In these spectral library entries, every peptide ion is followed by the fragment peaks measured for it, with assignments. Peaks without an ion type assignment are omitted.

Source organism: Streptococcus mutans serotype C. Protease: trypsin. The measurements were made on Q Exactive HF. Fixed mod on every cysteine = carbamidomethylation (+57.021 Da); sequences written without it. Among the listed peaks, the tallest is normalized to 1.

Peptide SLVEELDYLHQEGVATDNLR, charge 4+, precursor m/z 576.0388
173.092 (0.048) (int AT)
173.128 (1.000) (a2+)
175.119 (0.168) (y1+)
183.113 (0.133) (b2-H2O+)
201.123 (0.958) (b2+)
211.107 (0.046) (int VE-H2O)
217.081 (0.056) (int TD)
229.118 (0.378) (int VE)
230.077 (0.138) (int DN)
231.098 (0.040) (int EE-CO)
241.082 (0.048) (int EE-H2O)
251.149 (0.076) (int LH)
259.092 (0.098) (int EE)
266.124 (0.082) (int HQ)
271.175 (0.040) (y2-NH3+)
288.202 (0.072) (y2+)
300.191 (0.108) (b3+)
309.664 (0.060) (y5++)
336.176 (0.046) (y6-H2O++)
340.150 (0.046) (int VEE-H2O)
358.160 (0.141) (int VEE)
385.219 (0.053) (y3-NH3+)
392.180 (0.041) (int LDY)
402.245 (0.441) (y3+)
411.222 (0.091) (b4-H2O+)
414.211 (0.047) (int YLH)
429.233 (0.062) (b4+)
452.188 (0.075) (int HQEG)
517.272 (0.546) (y4+)
558.278 (0.045) (b5+)
611.300 (0.061) (y11-H2O++)
618.320 (0.621) (y5+)
620.305 (0.098) (y11++)
671.345 (0.159) (y6-H2O+)
672.336 (0.058) (y6-NH3+)
689.356 (0.540) (y6+)
749.367 (0.050) (y13-H2O++)
806.890 (0.073) (b14++)
815.891 (0.040) (y14++)
827.433 (0.107) (y8-H2O+)
845.451 (0.094) (y8+)
863.425 (0.050) (y15-H2O++)
974.492 (0.086) (y9+)
1084.536 (0.116) (y10-H2O+)
1102.548 (0.113) (y10+)
1513.710 (0.068) (b13+)
Confidence in the match: 0.99

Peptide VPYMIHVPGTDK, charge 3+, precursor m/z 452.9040
110.072 (0.623) (imm(H))
129.102 (0.490) (y1-H2O+)
130.086 (0.212) (y1-NH3+)
136.075 (0.112) (imm(Y))
147.112 (0.360) (y1+)
259.133 (0.115) (y5++)
262.140 (0.067) (y2+)
371.154 (0.317) (int PGTD)
392.163 (0.311) (int PYM)
499.251 (0.132) (y9++)
505.246 (0.068) (int PYMI)
517.261 (1.000) (y5+)
616.327 (0.102) (y6+)
642.302 (0.318) (int PYMIH)
741.370 (0.094) (b6+)
Confidence in the match: 0.99